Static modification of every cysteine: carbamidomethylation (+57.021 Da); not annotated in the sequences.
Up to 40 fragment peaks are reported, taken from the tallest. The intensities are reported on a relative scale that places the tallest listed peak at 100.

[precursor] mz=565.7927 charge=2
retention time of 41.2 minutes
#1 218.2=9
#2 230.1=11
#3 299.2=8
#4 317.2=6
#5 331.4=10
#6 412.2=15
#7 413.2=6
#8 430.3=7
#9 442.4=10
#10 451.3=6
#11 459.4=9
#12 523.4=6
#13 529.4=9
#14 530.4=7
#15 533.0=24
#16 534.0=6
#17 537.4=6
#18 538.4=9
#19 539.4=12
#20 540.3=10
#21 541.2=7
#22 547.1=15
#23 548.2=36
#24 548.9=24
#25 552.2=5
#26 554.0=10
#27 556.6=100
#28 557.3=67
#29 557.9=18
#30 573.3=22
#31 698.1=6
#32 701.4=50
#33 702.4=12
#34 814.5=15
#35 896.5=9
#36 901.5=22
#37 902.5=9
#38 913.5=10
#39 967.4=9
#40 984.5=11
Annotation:
- y2, 218.2
- b2, 230.1
- b3-18, 299.2
- b3, 317.2
- y3, 331.4
- b4-18, 412.2
- b4, 430.3
- y8-18(2+) or y4-17, 442.4
- y8(2+), 451.3
- y4, 459.4
- precursor-18(2+), 556.6
- y5, 573.3
- y6, 701.4
- y6+i, 702.4
- y7, 814.5
- b8-17, 896.5
- y8, 901.5
- y8+i, 902.5
- b8, 913.5
- b9-17, 967.4
- b9, 984.5
Candidates, best first:
* DNSLQNQIAK - near certain, 99%
Mass error: -1.7 ppm
Bond coverage: 8 of 9
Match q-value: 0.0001
Precursor neutral mass: 1129.571 Da

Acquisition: The biological material was derived from Magallana gigas. Conditions of this sample: material: gill mitochondria; extract: phosphoprotein-enriched mitochondrial proteins. Digestion was done with trypsin. Tandem mass spectra were obtained by CID. MS2 resolution: low (0.5 m/z tolerance).